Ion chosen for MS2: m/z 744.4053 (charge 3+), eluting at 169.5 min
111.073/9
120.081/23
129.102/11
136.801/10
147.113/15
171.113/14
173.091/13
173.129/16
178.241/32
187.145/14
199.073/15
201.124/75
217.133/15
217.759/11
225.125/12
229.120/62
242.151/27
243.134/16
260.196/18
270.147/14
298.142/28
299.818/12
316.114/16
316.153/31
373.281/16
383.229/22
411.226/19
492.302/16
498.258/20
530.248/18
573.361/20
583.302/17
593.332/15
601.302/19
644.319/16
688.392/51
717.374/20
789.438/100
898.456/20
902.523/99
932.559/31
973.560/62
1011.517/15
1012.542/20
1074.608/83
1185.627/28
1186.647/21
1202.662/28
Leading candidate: VESLSIASEIQTALTDAEILK
How sure: 0.99
Also possible: none in contention
Formula: C97H167N23O36
Calculated mass: 2230.1944 Da
Mass error: -0.2 ppm
Bonds covered: 12 of 20
Protein's organism: Caenorhabditis elegans
Precursor neutral mass: 2230.194 Da
Stretches of unproven order: V1-E2, L4-I10, A17-E18
Labelled peaks: [(129.102, "y1-H2O"), (147.113, "y1"), (173.091, "TA internal"), (187.145, "y3^2+"), (201.124, "a2"), (225.125, "EI-H2O internal"), (229.120, "b2"), (242.151, "IQ internal"), (243.134, "EI internal"), (260.196, "y2"), (298.142, "b3-H2O"), (316.114, "DAE internal"), (316.153, "b3"), (373.281, "y3"), (411.226, "b4-H2O"), (498.258, "b5-H2O"), (573.361, "y5"), (593.332, "y11-NH3^2+"), (688.392, "y6"), (789.438, "y7"), (898.456, "b9-H2O"), (902.523, "y8"), (973.560, "y9"), (1074.608, "y10"), (1185.627, "y11-NH3"), (1202.662, "y11")]

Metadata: The sample was prepared from Caenorhabditis elegans. Sample details: material: whole body; genotype: wild type; treatment: Pseudomonas lurida MYb11; time: 12 h post L4 (young adult); medium: peptone-free medium plates. Digestion: trypsin. Tandem mass spectra were obtained on Orbitrap Fusion Lumos by means of HCD fragmentation.